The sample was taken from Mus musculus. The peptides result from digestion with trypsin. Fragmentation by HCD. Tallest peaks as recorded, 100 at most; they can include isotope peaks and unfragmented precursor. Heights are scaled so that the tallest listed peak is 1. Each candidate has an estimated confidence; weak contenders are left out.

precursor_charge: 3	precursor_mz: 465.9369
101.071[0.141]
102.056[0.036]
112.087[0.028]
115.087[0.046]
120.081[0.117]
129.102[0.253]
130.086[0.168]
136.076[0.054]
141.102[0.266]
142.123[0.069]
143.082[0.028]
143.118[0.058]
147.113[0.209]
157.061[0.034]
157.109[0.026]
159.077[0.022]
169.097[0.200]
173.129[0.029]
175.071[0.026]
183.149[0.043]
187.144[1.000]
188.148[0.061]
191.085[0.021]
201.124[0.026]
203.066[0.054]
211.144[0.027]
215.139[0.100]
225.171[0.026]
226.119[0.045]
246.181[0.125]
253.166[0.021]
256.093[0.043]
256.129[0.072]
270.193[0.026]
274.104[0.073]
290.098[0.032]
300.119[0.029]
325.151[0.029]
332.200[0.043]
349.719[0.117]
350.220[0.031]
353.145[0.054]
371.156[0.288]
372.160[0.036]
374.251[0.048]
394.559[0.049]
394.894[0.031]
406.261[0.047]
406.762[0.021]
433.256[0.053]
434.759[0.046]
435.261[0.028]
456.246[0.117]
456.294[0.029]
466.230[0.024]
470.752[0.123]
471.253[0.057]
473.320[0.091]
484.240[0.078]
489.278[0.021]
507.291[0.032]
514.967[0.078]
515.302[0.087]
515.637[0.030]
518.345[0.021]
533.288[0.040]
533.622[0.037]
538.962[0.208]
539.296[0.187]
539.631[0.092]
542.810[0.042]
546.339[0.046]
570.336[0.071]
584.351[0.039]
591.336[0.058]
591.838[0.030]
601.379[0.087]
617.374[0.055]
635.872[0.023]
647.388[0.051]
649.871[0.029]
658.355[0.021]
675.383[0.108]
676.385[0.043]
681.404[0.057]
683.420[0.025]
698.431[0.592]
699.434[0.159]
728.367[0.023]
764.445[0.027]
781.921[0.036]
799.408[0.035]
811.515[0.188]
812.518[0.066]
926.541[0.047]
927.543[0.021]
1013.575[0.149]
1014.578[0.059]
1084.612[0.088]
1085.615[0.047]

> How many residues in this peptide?
Its length is 13 residues.

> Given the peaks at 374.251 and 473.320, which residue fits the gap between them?
Observed difference: 99.069. Matching residue: valine (V). Residue mass: 99.068.

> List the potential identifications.
TIPASDLPQVRAK (0.99)

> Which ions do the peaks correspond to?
{"101.07": "Q immonium", "112.09": "R-NH3 immonium", "129.10": "y1-H2O", "130.09": "y1-NH3", "141.10": "internal PA-CO", "147.11": "y1", "159.08": "internal AS", "169.10": "internal PA", "175.07": "internal SD-CO", "183.15": "internal IP-CO", "187.14": "a2", "188.15": "a2 iso1", "201.12": "y2-NH3", "203.07": "internal SD", "211.14": "internal IP", "215.14": "b2", "226.12": "internal PQ", "256.09": "internal ASD-H2O", "256.13": "internal PAS", "274.10": "internal ASD", "349.72": "y6++", "350.22": "y6++ iso1", "371.16": "internal PASD", "372.16": "internal PASD iso1", "374.25": "y3", "394.56": "y11+++", "394.89": "y11+++ iso1", "406.26": "y7++", "406.76": "y7++ iso1", "456.29": "y4-NH3", "473.32": "y4", "484.24": "internal PASDL", "507.29": "y9++", "542.81": "y10++", "584.35": "y5-NH3", "591.34": "y11++", "591.84": "y11++ iso1", "601.38": "y5", "681.40": "y6-NH3", "698.43": "y6", "699.43": "y6 iso1", "811.52": "y7", "812.52": "y7 iso1", "926.54": "y8", "927.54": "y8 iso1", "1013.58": "y9", "1014.58": "y9 iso1", "1084.61": "y10", "1085.62": "y10 iso1"}